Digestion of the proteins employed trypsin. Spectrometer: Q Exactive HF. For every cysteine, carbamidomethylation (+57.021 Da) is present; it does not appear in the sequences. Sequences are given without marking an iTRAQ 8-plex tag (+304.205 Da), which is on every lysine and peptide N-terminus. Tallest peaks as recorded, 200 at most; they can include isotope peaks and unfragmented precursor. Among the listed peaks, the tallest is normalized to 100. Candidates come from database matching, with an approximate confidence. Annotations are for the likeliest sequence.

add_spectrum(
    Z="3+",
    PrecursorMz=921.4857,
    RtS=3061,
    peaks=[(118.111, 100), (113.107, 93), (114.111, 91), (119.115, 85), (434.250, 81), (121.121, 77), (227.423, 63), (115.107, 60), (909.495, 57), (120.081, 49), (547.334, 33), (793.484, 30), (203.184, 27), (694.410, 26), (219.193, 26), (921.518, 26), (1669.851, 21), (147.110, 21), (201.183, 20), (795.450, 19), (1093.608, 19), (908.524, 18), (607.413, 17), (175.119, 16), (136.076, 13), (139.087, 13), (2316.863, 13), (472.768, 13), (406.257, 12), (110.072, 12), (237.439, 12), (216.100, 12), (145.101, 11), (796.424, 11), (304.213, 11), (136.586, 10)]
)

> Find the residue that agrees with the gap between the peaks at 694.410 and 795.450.
A difference of 101.040 is observed; it matches threonine (T), residue mass 101.048.

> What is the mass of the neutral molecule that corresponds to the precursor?
Neutral mass: 2761.435 Da; formula: (m/z − 1.00728) × 3.

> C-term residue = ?
R = arginine.

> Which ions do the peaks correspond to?
mz,ion
175.119,y1
607.413,y2
304.213,y2++
793.484,y4
908.524,y5
1669.851,y12
434.250,b1
547.334,b2
694.410,b3
795.450,b4
909.495,b5
1093.608,b7
406.257,a1
216.100,int TN
113.107,tag reporter
114.111,tag reporter
115.107,tag reporter
118.111,tag reporter
119.115,tag reporter
121.121,tag reporter

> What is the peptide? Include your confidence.
EIFTNLAPFSEVSDDGEKR (confident)

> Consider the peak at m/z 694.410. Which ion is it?
The ion b3 accounts for m/z 694.410: the first 3 residues (EIF), charge 1+.

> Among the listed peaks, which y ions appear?
y1, y2, y4, y5 and y12.